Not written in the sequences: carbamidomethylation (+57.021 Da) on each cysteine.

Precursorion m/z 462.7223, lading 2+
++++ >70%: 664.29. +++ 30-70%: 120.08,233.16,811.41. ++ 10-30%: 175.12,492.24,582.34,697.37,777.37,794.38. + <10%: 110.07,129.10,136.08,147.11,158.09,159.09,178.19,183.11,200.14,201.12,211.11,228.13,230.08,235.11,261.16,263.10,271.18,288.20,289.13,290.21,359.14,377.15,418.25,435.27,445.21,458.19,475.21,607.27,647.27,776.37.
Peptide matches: {"FIGDWMR": "very strong, 99%"}
Mods: none; Molecular formula: C43H61N11O10S; Calculated mass: 923.4324 Da; Intensity explained: 63%; Cleavages seen: 5 of 6; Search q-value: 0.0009; Species: Homo sapiens
Identified fragments: y5 = 664.29, imm F = 120.08, a2 = 233.16, y3 = 492.24, y1 = 175.12, y6 = 777.37, b2 = 261.16, imm W = 159.09, y2-NH3 = 289.13, internal GDW = 359.14, y4 = 607.27, y1-NH3 = 158.09, y3-NH3 = 475.21, y5-NH3 = 647.27

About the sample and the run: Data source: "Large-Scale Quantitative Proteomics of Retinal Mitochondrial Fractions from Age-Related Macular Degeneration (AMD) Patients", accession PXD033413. The sample is from Homo sapiens. Conditions of this sample: material: retinal pigment epithelium, organelle-enriched fraction; clinical group: early AMD (Minnesota Grading System stage 2). Digestion: trypsin. Spectra were acquired on Orbitrap Fusion Lumos.